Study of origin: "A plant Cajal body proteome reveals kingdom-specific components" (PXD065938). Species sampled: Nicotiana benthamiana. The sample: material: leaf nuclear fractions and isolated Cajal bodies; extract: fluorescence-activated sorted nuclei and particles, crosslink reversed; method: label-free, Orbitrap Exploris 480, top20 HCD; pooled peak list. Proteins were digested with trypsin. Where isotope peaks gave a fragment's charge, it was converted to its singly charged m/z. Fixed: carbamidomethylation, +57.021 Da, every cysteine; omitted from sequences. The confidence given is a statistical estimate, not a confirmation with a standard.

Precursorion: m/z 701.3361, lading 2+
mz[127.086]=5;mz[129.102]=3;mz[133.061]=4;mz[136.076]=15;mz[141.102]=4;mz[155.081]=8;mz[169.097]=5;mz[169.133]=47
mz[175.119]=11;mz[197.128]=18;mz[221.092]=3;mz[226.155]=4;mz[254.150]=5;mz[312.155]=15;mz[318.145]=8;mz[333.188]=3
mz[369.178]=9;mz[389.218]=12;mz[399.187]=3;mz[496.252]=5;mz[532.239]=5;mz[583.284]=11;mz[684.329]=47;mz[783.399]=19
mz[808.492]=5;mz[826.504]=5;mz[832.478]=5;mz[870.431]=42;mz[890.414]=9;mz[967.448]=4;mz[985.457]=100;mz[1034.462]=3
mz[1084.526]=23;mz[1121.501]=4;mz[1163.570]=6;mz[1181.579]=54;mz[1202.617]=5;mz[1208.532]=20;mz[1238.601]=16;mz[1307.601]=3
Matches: {"YGPVDSVTSYSAR": "confident"}
Modified residues: none
Formula: C61H92N16O22
Theoretical neutral mass: 1400.6572 Da
Explained intensity: 84%
Cleavages seen: 11 of 12
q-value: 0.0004
Observed mass: 1400.658 Da
Labelled peaks: 985.457 = y9+ | 1181.579 = y11+ | 684.329 = y6+ | 169.133 = internal-PV-CO | 870.431 = y8+ | 1084.526 = y10+ | 783.399 = y7+ | 197.128 = internal-PV | 1238.601 = y12+ | 312.155 = internal-PVD | 136.076 = imm(Y) | 583.284 = y5+ | 175.119 = y1+ | 369.178 = internal-GPVD | 318.145 = b3+ | 155.081 = internal-GP | 1163.570 = y11-H2O+ | 254.150 = internal-GPV | 532.239 = b5+ | 127.086 = internal-GP-CO | 496.252 = y4+ | 967.448 = y9-H2O+ | 399.187 = internal-PVDS | 221.092 = b2+ | 333.188 = y3+